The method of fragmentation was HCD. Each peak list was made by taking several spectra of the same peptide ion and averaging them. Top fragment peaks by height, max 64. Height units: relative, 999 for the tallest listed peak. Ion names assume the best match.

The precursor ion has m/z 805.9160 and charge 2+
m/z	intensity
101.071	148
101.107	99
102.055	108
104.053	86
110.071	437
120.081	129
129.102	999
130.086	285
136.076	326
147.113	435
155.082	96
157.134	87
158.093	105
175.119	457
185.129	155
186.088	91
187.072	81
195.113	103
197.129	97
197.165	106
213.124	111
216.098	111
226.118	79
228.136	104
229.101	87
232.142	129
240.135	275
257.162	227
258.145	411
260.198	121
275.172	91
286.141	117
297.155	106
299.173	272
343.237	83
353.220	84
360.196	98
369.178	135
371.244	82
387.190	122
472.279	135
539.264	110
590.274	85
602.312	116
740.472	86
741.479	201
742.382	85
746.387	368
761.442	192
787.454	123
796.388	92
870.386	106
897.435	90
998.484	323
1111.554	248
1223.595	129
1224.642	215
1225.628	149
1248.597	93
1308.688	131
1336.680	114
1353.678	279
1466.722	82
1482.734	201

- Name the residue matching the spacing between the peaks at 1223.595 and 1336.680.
  Delta = 113.085; match: leucine or isoleucine (L/I) (residue mass 113.084).

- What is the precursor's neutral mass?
  It comes to 1609.817 Da, via (m/z − 1.00728) × 2.

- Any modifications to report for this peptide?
  Yes. Present: a sodium ion in place of a proton on E10.

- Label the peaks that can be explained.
  147.113 y1; 275.172 y2; 796.388 y6; 897.435 y7; 998.484 y8; 1111.554 y9; 1224.642 y10; 1353.678 y11; 1482.734 y12; 258.145 b2; 387.190 b3; 1223.595 b10; 1336.680 b11; 129.102 y1-H2O; 130.086 y1-NH3; 257.162 y2-H2O; 240.135 b2-H2O; 369.178 b3-H2O; 101.107 a1; 101.071 imm Q; 102.055 imm E; 1225.628 y10 isotope

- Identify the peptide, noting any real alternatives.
    KEELLTTQEELQK, carrying a sodium ion in place of a proton (+21.982 Da) at an undetermined site (99%)